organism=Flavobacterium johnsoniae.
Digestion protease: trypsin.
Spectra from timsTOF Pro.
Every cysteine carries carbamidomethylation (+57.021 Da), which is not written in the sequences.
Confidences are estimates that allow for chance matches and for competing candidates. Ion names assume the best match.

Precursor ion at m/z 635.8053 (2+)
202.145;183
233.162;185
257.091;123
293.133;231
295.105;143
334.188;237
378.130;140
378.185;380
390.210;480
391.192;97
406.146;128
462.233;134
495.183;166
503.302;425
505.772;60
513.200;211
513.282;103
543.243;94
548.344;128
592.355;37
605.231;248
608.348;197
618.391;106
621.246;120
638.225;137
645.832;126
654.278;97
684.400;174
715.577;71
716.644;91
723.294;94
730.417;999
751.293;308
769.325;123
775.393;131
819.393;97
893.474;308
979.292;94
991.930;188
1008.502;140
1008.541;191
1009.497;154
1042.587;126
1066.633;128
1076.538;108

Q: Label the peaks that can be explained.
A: {"y4": 390.210, "y5": 503.302, "y7": 730.417, "y8": 893.474, "y9": 1008.502, "b3": 378.130, "b6-NH3": 751.293, "y9 iso1": 1009.497}

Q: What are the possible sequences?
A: FDDYNLLGASR
Chance of being right: 99%

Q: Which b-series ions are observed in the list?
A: b3.